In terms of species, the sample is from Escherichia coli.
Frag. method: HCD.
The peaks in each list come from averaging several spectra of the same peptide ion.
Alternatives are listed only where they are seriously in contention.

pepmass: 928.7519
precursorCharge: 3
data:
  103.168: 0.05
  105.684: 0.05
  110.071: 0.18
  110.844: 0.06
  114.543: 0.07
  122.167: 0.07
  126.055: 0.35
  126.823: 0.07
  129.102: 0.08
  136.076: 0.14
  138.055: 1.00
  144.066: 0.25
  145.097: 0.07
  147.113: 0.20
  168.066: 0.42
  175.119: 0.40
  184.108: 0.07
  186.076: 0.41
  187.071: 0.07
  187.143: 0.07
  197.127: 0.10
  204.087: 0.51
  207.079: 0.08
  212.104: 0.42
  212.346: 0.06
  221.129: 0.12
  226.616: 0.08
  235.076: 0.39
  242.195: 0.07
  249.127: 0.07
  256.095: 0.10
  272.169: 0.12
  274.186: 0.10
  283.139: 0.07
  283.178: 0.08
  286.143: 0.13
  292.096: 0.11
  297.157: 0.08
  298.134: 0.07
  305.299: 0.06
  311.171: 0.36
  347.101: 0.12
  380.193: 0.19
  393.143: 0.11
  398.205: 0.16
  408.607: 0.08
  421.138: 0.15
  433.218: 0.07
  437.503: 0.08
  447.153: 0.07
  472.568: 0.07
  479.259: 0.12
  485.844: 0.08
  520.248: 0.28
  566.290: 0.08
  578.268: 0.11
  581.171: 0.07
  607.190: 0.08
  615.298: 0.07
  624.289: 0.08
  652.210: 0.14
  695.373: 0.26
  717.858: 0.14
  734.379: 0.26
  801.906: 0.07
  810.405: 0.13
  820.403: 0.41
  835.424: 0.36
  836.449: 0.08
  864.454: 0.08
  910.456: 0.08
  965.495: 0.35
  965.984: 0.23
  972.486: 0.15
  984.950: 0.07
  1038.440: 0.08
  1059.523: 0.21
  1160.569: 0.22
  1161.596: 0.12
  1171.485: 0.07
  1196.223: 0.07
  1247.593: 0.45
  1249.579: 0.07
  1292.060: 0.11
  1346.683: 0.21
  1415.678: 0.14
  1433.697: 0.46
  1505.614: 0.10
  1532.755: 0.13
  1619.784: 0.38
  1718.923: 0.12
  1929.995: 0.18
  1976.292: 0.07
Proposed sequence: M[+15.9949]SGEC[+57.0215]APN[+203.0794]VSVSVSTSHTTISGGGSR
Est. probability: 98%
Elemental formula: C109H182N34O47S2
Matched intensity: 34%
Cleavages seen: 18 of 25
Stretches of unproven order: M1-S2, P7-V9, T19-I20, G22-S25
Fragment annotation: 175.119 (y1 +R); 433.218 (y5); 520.248 (y6 +S); 734.379 (y8 +TI); 835.424 (y9 +T); 972.486 (y10 +H); 1059.523 (y11 +S); 1160.569 (y12 +T); 1247.593 (y13 +S); 1346.683 (y14 +V); 1433.697 (y15 +S); 1532.755 (y16 +V); 1619.784 (y17 +S); 810.405 (y17^2); 235.076 (b2 +M[+15.9949]S); 292.096 (b3 +G); 421.138 (b4 +E); 581.171 (b5 +C[+57.0215]); 652.210 (b6 +A); 1415.678 (y15-H2O); 801.906 (y17-NH3^2); 207.079 (a2); 393.143 (a4); 347.101 (internal-GEC[+57.0215]); 110.071 (immonium H)